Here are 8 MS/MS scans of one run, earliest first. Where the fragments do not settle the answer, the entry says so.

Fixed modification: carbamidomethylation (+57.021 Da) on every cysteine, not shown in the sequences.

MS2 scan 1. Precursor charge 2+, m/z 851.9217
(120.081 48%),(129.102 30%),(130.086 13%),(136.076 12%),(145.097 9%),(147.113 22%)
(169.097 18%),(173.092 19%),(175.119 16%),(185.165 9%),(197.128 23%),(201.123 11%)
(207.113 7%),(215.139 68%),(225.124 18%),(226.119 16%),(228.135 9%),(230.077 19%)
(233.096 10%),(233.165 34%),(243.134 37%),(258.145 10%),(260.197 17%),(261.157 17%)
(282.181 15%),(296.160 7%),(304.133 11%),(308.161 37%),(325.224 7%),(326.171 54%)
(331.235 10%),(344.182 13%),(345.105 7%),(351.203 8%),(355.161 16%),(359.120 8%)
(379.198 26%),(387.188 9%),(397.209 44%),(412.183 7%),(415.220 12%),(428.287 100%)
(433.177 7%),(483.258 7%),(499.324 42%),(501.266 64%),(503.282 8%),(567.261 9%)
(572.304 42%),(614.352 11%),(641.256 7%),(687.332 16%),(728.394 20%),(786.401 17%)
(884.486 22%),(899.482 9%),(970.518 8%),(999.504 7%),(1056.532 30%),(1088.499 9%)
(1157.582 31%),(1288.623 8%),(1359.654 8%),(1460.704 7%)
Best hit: EITAMTGDGVNDAPALK (99%)
Annotated peaks:
(120.081 48%) <?>,(129.102 30%) <y1-H2O>,(130.086 13%) <y1-NH3>,(136.076 12%) <?>,(145.097 9%) <internal-TA-CO>,(147.113 22%) <y1>
(169.097 18%) <internal-AP>,(173.092 19%) <internal-TA>,(175.119 16%) <?>,(185.165 9%) <?>,(197.128 23%) <?>,(201.123 11%) <?>
(207.113 7%) <?>,(215.139 68%) <a2>,(225.124 18%) <b2-H2O>,(226.119 16%) <?>,(228.135 9%) <?>,(230.077 19%) <internal-ND>
(233.096 10%) <internal-MT>,(233.165 34%) <?>,(243.134 37%) <b2>,(258.145 10%) <?>,(260.197 17%) <y2>,(261.157 17%) <?>
(282.181 15%) <internal-PAL>,(296.160 7%) <?>,(304.133 11%) <internal-TAM>,(308.161 37%) <?>,(325.224 7%) <?>,(326.171 54%) <b3-H2O>
(331.235 10%) <y3>,(344.182 13%) <b3>,(345.105 7%) <?>,(351.203 8%) <?>,(355.161 16%) <internal-DAPA>,(359.120 8%) <?>
(379.198 26%) <?>,(387.188 9%) <?>,(397.209 44%) <b4-H2O>,(412.183 7%) <?>,(415.220 12%) <b4>,(428.287 100%) <y4>
(433.177 7%) <?>,(483.258 7%) <?>,(499.324 42%) <y5>,(501.266 64%) <?>,(503.282 8%) <?>,(567.261 9%) <?>
(572.304 42%) <?>,(614.352 11%) <y6>,(641.256 7%) <?>,(687.332 16%) <?>,(728.394 20%) <y7>,(786.401 17%) <?>
(884.486 22%) <y9>,(899.482 9%) <?>,(970.518 8%) <?>,(999.504 7%) <y10>,(1056.532 30%) <y11>,(1088.499 9%) <?>
(1157.582 31%) <y12>,(1288.623 8%) <y13>,(1359.654 8%) <y14>,(1460.704 7%) <y15>

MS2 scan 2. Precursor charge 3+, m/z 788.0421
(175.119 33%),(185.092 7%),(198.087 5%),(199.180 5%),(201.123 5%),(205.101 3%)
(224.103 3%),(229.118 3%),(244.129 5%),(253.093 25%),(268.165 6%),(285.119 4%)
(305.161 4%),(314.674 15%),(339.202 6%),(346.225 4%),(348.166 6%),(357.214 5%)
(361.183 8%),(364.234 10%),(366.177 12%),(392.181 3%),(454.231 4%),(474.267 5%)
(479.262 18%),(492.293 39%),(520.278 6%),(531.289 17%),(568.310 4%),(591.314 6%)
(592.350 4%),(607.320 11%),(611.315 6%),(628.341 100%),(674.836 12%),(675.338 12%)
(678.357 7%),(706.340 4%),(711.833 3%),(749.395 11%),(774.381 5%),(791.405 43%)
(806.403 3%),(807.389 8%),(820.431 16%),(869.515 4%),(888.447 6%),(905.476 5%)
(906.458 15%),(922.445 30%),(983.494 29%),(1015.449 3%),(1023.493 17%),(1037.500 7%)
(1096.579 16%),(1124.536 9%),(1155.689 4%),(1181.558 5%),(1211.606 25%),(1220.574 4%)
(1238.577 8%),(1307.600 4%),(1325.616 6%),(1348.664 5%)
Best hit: KDLYAN(deam)TVMSGGTTMYPGIADR (99%)
Annotated peaks:
(175.119 33%) <y1>,(185.092 7%) <?>,(198.087 5%) <?>,(199.180 5%) <?>,(201.123 5%) <internal-TV>,(205.101 3%) <?>
(224.103 3%) <?>,(229.118 3%) <internal-DL>,(244.129 5%) <b2>,(253.093 25%) <?>,(268.165 6%) <internal-PGI>,(285.119 4%) <?>
(305.161 4%) <?>,(314.674 15%) <y6^2>,(339.202 6%) <b3-H2O>,(346.225 4%) <?>,(348.166 6%) <?>,(357.214 5%) <b3>
(361.183 8%) <y3>,(364.234 10%) <?>,(366.177 12%) <?>,(392.181 3%) <internal-DLY>,(454.231 4%) <internal-PGIAD>,(474.267 5%) <y4>
(479.262 18%) <?>,(492.293 39%) <?>,(520.278 6%) <b4>,(531.289 17%) <y5>,(568.310 4%) <?>,(591.314 6%) <b5>
(592.350 4%) <?>,(607.320 11%) <?>,(611.315 6%) <y6-NH3>,(628.341 100%) <y6>,(674.836 12%) <?>,(675.338 12%) <?>
(678.357 7%) <?>,(706.340 4%) <b6>,(711.833 3%) <b14-H2O^2>,(749.395 11%) <?>,(774.381 5%) <y7-NH3>,(791.405 43%) <y7>
(806.403 3%) <?>,(807.389 8%) <b7>,(820.431 16%) <?>,(869.515 4%) <?>,(888.447 6%) <b8-H2O>,(905.476 5%) <?>
(906.458 15%) <b8>,(922.445 30%) <y8>,(983.494 29%) <?>,(1015.449 3%) <?>,(1023.493 17%) <y9>,(1037.500 7%) <b9>
(1096.579 16%) <?>,(1124.536 9%) <b10>,(1155.689 4%) <?>,(1181.558 5%) <b11>,(1211.606 25%) <?>,(1220.574 4%) <?>
(1238.577 8%) <b12>,(1307.600 4%) <y13-H2O>,(1325.616 6%) <y13>,(1348.664 5%) <?>

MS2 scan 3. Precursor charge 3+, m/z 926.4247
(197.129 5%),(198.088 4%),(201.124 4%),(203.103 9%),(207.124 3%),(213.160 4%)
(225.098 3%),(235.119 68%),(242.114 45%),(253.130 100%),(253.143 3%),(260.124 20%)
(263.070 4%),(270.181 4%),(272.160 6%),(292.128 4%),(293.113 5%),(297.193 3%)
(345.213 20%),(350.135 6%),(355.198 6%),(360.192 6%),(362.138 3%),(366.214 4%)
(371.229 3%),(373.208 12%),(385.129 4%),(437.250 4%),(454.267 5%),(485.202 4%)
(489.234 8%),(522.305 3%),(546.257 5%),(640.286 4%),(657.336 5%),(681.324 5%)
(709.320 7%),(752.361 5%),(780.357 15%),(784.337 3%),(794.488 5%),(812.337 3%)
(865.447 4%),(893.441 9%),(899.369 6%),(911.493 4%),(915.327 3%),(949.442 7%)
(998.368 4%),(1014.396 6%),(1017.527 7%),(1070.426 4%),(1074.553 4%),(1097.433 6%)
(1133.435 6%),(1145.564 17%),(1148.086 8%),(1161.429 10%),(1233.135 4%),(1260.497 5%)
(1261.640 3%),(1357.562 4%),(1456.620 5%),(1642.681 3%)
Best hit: TTGLVCDSGDGVSHM(ox)VPVYEGYALPH (90%)
Annotated peaks:
(197.129 5%) <internal-VP>,(198.088 4%) <?>,(201.124 4%) <?>,(203.103 9%) <b2>,(207.124 3%) <?>,(213.160 4%) <internal-LV>
(225.098 3%) <internal-SH>,(235.119 68%) <y2-H2O>,(242.114 45%) <b3-H2O>,(253.130 100%) <y2>,(253.143 3%) <?>,(260.124 20%) <b3>
(263.070 4%) <?>,(270.181 4%) <internal-GLV>,(272.160 6%) <internal-TGL>,(292.128 4%) <internal-GYA>,(293.113 5%) <internal-YE>,(297.193 3%) <?>
(345.213 20%) <a4>,(350.135 6%) <internal-YEG>,(355.198 6%) <b4-H2O>,(360.192 6%) <internal-PVY>,(362.138 3%) <?>,(366.214 4%) <y3>
(371.229 3%) <internal-TGLV>,(373.208 12%) <b4>,(385.129 4%) <?>,(437.250 4%) <y4>,(454.267 5%) <b5-H2O>,(485.202 4%) <?>
(489.234 8%) <internal-PVYE>,(522.305 3%) <?>,(546.257 5%) <internal-PVYEG>,(640.286 4%) <?>,(657.336 5%) <y6>,(681.324 5%) <?>
(709.320 7%) <internal-PVYEGY>,(752.361 5%) <?>,(780.357 15%) <?>,(784.337 3%) <?>,(794.488 5%) <?>,(812.337 3%) <?>
(865.447 4%) <?>,(893.441 9%) <?>,(899.369 6%) <?>,(911.493 4%) <?>,(915.327 3%) <?>,(949.442 7%) <y8>
(998.368 4%) <?>,(1014.396 6%) <?>,(1017.527 7%) <?>,(1070.426 4%) <?>,(1074.553 4%) <?>,(1097.433 6%) <?>
(1133.435 6%) <?>,(1145.564 17%) <y10>,(1148.086 8%) <?>,(1161.429 10%) <?>,(1233.135 4%) <?>,(1260.497 5%) <?>
(1261.640 3%) <?>,(1357.562 4%) <?>,(1456.620 5%) <?>,(1642.681 3%) <?>

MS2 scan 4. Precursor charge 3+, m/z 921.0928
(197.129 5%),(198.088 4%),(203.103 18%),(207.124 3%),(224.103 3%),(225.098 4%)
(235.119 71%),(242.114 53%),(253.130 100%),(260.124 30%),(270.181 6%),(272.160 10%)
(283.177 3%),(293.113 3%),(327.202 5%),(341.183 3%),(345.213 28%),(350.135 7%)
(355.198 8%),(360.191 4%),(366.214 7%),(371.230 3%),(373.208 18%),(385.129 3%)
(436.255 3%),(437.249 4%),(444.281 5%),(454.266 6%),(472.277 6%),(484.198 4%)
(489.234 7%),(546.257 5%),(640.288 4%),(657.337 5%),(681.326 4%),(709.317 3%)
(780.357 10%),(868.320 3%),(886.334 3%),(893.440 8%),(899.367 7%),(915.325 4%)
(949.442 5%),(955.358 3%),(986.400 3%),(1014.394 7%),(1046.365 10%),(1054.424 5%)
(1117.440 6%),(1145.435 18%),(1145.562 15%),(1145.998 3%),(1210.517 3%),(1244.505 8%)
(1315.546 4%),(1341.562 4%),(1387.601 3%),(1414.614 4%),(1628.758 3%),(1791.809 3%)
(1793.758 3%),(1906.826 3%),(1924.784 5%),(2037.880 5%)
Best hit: TTGLVCDSGDGVSHMVPVYEGYALPH (90%)
Annotated peaks:
(197.129 5%) <internal-VP>,(198.088 4%) <?>,(203.103 18%) <b2>,(207.124 3%) <?>,(224.103 3%) <?>,(225.098 4%) <internal-SH>
(235.119 71%) <y2-H2O>,(242.114 53%) <b3-H2O>,(253.130 100%) <y2>,(260.124 30%) <b3>,(270.181 6%) <internal-GLV>,(272.160 10%) <internal-TGL>
(283.177 3%) <?>,(293.113 3%) <internal-YE>,(327.202 5%) <?>,(341.183 3%) <?>,(345.213 28%) <a4>,(350.135 7%) <internal-YEG>
(355.198 8%) <b4-H2O>,(360.191 4%) <internal-PVY>,(366.214 7%) <y3>,(371.230 3%) <internal-TGLV>,(373.208 18%) <b4>,(385.129 3%) <?>
(436.255 3%) <?>,(437.249 4%) <y4>,(444.281 5%) <a5>,(454.266 6%) <b5-H2O>,(472.277 6%) <b5>,(484.198 4%) <?>
(489.234 7%) <internal-PVYE>,(546.257 5%) <internal-PVYEG>,(640.288 4%) <?>,(657.337 5%) <y6>,(681.326 4%) <?>,(709.317 3%) <internal-PVYEGY>
(780.357 10%) <?>,(868.320 3%) <?>,(886.334 3%) <?>,(893.440 8%) <?>,(899.367 7%) <?>,(915.325 4%) <?>
(949.442 5%) <y8>,(955.358 3%) <?>,(986.400 3%) <?>,(1014.394 7%) <?>,(1046.365 10%) <?>,(1054.424 5%) <?>
(1117.440 6%) <?>,(1145.435 18%) <?>,(1145.562 15%) <y10>,(1145.998 3%) <?>,(1210.517 3%) <?>,(1244.505 8%) <?>
(1315.546 4%) <?>,(1341.562 4%) <?>,(1387.601 3%) <?>,(1414.614 4%) <?>,(1628.758 3%) <?>,(1791.809 3%) <?>
(1793.758 3%) <?>,(1906.826 3%) <?>,(1924.784 5%) <?>,(2037.880 5%) <?>

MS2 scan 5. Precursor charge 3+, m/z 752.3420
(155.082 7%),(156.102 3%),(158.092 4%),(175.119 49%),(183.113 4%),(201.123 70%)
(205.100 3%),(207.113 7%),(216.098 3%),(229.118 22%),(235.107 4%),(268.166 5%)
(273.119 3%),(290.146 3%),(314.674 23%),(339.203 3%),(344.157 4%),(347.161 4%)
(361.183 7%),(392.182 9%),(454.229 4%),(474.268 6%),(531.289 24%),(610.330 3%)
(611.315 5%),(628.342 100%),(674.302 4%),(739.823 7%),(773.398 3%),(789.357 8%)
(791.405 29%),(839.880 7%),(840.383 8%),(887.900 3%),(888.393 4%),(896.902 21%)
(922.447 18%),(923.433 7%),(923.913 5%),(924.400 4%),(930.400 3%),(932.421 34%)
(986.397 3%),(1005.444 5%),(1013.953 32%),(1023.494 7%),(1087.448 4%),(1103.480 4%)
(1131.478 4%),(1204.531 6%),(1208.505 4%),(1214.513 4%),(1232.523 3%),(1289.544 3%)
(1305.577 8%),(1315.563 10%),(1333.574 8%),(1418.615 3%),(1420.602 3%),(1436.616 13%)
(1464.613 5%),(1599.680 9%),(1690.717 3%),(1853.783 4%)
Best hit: no reliable match

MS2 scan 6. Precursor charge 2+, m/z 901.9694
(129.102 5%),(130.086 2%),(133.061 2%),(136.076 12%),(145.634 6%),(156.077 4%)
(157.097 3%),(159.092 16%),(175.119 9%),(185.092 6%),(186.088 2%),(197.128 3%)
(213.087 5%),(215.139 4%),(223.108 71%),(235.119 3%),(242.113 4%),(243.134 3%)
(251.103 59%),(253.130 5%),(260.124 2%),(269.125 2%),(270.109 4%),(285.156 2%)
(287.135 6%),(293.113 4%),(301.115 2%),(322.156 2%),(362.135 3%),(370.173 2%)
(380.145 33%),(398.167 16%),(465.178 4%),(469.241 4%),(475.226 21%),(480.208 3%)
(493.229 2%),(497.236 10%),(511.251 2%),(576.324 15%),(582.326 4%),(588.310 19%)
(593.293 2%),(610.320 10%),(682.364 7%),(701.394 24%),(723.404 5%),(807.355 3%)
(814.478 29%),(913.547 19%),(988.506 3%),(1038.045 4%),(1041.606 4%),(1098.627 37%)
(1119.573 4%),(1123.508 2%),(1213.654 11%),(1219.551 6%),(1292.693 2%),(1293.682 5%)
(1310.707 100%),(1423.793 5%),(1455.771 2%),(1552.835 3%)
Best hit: SYELPDGQVILIGNER (75%)
Annotated peaks:
(129.102 5%) <?>,(130.086 2%) <?>,(133.061 2%) <?>,(136.076 12%) <Y immonium>,(145.634 6%) <?>,(156.077 4%) <?>
(157.097 3%) <?>,(159.092 16%) <?>,(175.119 9%) <y1>,(185.092 6%) <internal-PD-CO>,(186.088 2%) <internal-GQ>,(197.128 3%) <?>
(213.087 5%) <internal-PD>,(215.139 4%) <internal-EL-CO>,(223.108 71%) <a2>,(235.119 3%) <?>,(242.113 4%) <?>,(243.134 3%) <internal-EL>
(251.103 59%) <b2>,(253.130 5%) <?>,(260.124 2%) <?>,(269.125 2%) <?>,(270.109 4%) <internal-PDG>,(285.156 2%) <internal-GQV>
(287.135 6%) <y2-NH3>,(293.113 4%) <internal-YE>,(301.115 2%) <internal-DGQ>,(322.156 2%) <?>,(362.135 3%) <b3-H2O>,(370.173 2%) <?>
(380.145 33%) <b3>,(398.167 16%) <internal-PDGQ>,(465.178 4%) <?>,(469.241 4%) <?>,(475.226 21%) <y4>,(480.208 3%) <?>
(493.229 2%) <b4>,(497.236 10%) <internal-PDGQV>,(511.251 2%) <?>,(576.324 15%) <?>,(582.326 4%) <?>,(588.310 19%) <y5>
(593.293 2%) <?>,(610.320 10%) <internal-PDGQVI>,(682.364 7%) <?>,(701.394 24%) <y6>,(723.404 5%) <?>,(807.355 3%) <?>
(814.478 29%) <y7>,(913.547 19%) <y8>,(988.506 3%) <?>,(1038.045 4%) <?>,(1041.606 4%) <y9>,(1098.627 37%) <y10>
(1119.573 4%) <?>,(1123.508 2%) <?>,(1213.654 11%) <y11>,(1219.551 6%) <?>,(1292.693 2%) <y12-H2O>,(1293.682 5%) <y12-NH3>
(1310.707 100%) <y12>,(1423.793 5%) <y13>,(1455.771 2%) <?>,(1552.835 3%) <y14>

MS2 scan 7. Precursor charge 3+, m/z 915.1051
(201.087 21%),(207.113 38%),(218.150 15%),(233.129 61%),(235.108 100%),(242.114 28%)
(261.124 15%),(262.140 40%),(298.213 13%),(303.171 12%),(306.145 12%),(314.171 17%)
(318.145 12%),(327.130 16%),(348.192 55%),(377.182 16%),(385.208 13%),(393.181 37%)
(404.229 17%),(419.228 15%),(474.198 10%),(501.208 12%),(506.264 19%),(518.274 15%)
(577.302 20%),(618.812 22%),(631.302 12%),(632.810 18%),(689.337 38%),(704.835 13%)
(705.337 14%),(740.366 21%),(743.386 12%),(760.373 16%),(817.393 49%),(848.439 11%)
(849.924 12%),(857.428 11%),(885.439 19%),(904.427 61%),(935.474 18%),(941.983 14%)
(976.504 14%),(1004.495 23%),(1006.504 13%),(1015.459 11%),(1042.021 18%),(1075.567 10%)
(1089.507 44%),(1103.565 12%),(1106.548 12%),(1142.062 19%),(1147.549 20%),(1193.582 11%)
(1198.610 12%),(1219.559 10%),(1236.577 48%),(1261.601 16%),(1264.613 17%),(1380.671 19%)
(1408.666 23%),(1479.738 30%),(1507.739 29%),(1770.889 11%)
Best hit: GPYGQLFRPDNFVYGQSGAGNNWAK (90%)
Annotated peaks:
(201.087 21%) <?>,(207.113 38%) <?>,(218.150 15%) <y2>,(233.129 61%) <?>,(235.108 100%) <?>,(242.114 28%) <?>
(261.124 15%) <?>,(262.140 40%) <?>,(298.213 13%) <?>,(303.171 12%) <?>,(306.145 12%) <?>,(314.171 17%) <?>
(318.145 12%) <b3>,(327.130 16%) <?>,(348.192 55%) <?>,(377.182 16%) <?>,(385.208 13%) <?>,(393.181 37%) <?>
(404.229 17%) <y3>,(419.228 15%) <?>,(474.198 10%) <?>,(501.208 12%) <?>,(506.264 19%) <?>,(518.274 15%) <y4>
(577.302 20%) <?>,(618.812 22%) <?>,(631.302 12%) <?>,(632.810 18%) <?>,(689.337 38%) <y6>,(704.835 13%) <?>
(705.337 14%) <?>,(740.366 21%) <?>,(743.386 12%) <?>,(760.373 16%) <y7>,(817.393 49%) <y8>,(848.439 11%) <?>
(849.924 12%) <?>,(857.428 11%) <?>,(885.439 19%) <?>,(904.427 61%) <y9>,(935.474 18%) <?>,(941.983 14%) <?>
(976.504 14%) <?>,(1004.495 23%) <?>,(1006.504 13%) <?>,(1015.459 11%) <y10-NH3>,(1042.021 18%) <?>,(1075.567 10%) <?>
(1089.507 44%) <y11>,(1103.565 12%) <?>,(1106.548 12%) <?>,(1142.062 19%) <?>,(1147.549 20%) <?>,(1193.582 11%) <?>
(1198.610 12%) <?>,(1219.559 10%) <?>,(1236.577 48%) <?>,(1261.601 16%) <?>,(1264.613 17%) <?>,(1380.671 19%) <?>
(1408.666 23%) <?>,(1479.738 30%) <?>,(1507.739 29%) <?>,(1770.889 11%) <?>

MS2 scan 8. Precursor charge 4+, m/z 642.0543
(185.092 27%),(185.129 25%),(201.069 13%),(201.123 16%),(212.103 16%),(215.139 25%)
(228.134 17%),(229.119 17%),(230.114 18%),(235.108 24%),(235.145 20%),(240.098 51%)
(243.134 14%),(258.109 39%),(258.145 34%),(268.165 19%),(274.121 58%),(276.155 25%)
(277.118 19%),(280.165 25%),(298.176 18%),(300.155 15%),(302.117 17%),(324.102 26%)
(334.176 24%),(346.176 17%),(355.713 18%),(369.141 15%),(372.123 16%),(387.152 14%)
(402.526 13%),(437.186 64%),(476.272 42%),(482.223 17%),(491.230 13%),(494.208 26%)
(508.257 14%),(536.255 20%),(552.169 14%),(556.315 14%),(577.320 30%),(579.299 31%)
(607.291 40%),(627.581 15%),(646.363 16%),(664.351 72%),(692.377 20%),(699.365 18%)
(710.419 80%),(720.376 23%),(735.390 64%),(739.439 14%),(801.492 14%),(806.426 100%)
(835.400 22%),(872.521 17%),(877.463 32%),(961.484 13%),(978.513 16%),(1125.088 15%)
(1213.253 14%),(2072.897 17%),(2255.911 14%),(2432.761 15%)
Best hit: LCYVALDFEQEM(ox)ATAAASTSLEK as its M+1 isotope (99%)
Annotated peaks:
(185.092 27%) <?>,(185.129 25%) <internal-AL>,(201.069 13%) <?>,(201.123 16%) <internal-SL>,(212.103 16%) <internal-AAS-H2O>,(215.139 25%) <internal-LE-CO>
(228.134 17%) <?>,(229.119 17%) <internal-LD>,(230.114 18%) <internal-AAS>,(235.108 24%) <?>,(235.145 20%) <?>,(240.098 51%) <internal-EQ-H2O>
(243.134 14%) <internal-LE>,(258.109 39%) <internal-EQ>,(258.145 34%) <y2-H2O>,(268.165 19%) <?>,(274.121 58%) <b2>,(276.155 25%) <y2>
(277.118 19%) <internal-FE>,(280.165 25%) <?>,(298.176 18%) <?>,(300.155 15%) <internal-ALD>,(302.117 17%) <?>,(324.102 26%) <internal-CY>
(334.176 24%) <internal-YVA>,(346.176 17%) <?>,(355.713 18%) <?>,(369.141 15%) <internal-EQE-H2O>,(372.123 16%) <?>,(387.152 14%) <internal-EQE>
(402.526 13%) <?>,(437.186 64%) <b3>,(476.272 42%) <y4>,(482.223 17%) <?>,(491.230 13%) <?>,(494.208 26%) <internal-CYVA>
(508.257 14%) <a4>,(536.255 20%) <b4>,(552.169 14%) <?>,(556.315 14%) <?>,(577.320 30%) <y5>,(579.299 31%) <a5>
(607.291 40%) <b5>,(627.581 15%) <?>,(646.363 16%) <?>,(664.351 72%) <y6>,(692.377 20%) <a6>,(699.365 18%) <?>
(710.419 80%) <?>,(720.376 23%) <b6>,(735.390 64%) <y7>,(739.439 14%) <?>,(801.492 14%) <?>,(806.426 100%) <y8>
(835.400 22%) <b7>,(872.521 17%) <?>,(877.463 32%) <y9>,(961.484 13%) <y10-NH3>,(978.513 16%) <y10>,(1125.088 15%) <?>
(1213.253 14%) <?>,(2072.897 17%) <?>,(2255.911 14%) <?>,(2432.761 15%) <?>

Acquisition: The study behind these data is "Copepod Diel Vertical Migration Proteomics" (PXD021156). Conditions of this sample: organism: Pleuromamma xiphias; material: whole body (single copepod); setting: open ocean, subtropical Atlantic, plankton tow. The proteins were cleaved with trypsin. Spectra from Q Exactive, fragmentation method HCD.